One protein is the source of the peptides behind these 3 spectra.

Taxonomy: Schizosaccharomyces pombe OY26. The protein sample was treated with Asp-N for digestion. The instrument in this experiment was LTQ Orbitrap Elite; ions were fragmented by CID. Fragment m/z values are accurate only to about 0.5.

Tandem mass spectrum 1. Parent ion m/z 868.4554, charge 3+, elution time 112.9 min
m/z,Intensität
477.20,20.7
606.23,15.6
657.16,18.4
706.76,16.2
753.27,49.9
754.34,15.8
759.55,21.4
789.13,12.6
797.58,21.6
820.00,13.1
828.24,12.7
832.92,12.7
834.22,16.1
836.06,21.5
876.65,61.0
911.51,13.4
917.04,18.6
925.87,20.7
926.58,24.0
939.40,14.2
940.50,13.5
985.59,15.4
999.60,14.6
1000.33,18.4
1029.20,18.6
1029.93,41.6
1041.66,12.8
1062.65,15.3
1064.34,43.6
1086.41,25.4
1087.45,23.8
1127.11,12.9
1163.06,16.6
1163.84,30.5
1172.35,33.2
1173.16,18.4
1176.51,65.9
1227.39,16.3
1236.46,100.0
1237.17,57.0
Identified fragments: 477.20: y4+, 606.23: y5+, 657.16: b12++, 706.76: b13++, 753.27: y6+, 754.34: y6+ isotope, 759.55: y13++ or y20+++, 820.00: b15++, 876.65: b16++, 917.04: b17-H2O++, 925.87: b17++, 985.59: b9+, 999.60: b18++, 1064.34: b19++, 1086.41: b10+, 1163.06: b21-H2O++, 1172.35: b21++, 1236.46: b22++
Candidate sequences:
- DLVTLKAEDTPEVLNLVFESEKN	almost certain, 99%

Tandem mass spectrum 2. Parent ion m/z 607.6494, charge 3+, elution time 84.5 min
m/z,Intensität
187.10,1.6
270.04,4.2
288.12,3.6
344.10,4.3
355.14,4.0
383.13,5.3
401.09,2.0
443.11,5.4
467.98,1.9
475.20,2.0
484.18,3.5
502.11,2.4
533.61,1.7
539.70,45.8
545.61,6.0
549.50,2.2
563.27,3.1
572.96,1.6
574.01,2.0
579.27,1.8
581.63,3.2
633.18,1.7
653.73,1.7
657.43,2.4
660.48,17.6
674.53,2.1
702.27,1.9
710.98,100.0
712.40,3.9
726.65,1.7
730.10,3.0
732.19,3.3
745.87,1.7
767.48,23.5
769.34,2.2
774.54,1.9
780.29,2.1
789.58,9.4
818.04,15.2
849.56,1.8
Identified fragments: 270.04: b3-H2O+, 288.12: b3+, 383.13: b4-H2O+, 484.18: b5-H2O+, 502.11: b5+, 539.70: y14-H2O+++, 660.48: y11++, 710.98: y12++, 712.40: b7-H2O+, 730.10: b7+, 767.48: y13++, 818.04: y14++
Candidate sequences:
- DATITMPAAEFQRITR	almost certain, 99%

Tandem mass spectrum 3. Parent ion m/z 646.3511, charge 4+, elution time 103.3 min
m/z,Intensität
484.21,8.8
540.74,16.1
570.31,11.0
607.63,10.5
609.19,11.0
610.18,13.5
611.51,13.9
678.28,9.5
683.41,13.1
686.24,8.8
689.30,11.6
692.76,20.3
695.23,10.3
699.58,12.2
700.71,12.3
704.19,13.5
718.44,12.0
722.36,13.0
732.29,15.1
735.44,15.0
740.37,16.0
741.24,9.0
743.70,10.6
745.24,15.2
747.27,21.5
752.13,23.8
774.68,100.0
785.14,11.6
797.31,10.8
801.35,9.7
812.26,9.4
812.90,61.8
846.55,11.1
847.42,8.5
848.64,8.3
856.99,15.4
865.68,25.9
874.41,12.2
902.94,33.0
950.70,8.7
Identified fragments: 570.31: b5+, 683.41: b6+, 722.36: b7-H2O+, 740.37: b7+, 741.24: b7+ isotope, 752.13: y13++, 774.68: b21+++, 812.90: b22+++, 865.68: y15++, 950.70: y17++
Candidate sequences:
- DRNIALGINLNALSKVLRC[+57.0215]AQNE	almost certain, 99%

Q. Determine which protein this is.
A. Proliferating cell nuclear antigen (pcn1, Q03392).

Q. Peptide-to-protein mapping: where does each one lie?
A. DRNIALGINLNALSKVLRCAQNE (63-85), DLVTLKAEDTPEVLNLVFESEKN (86-108), DATITMPAAEFQRITR (134-149).

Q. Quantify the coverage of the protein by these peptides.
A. The covered part amounts to 62 of 260 residues (24%).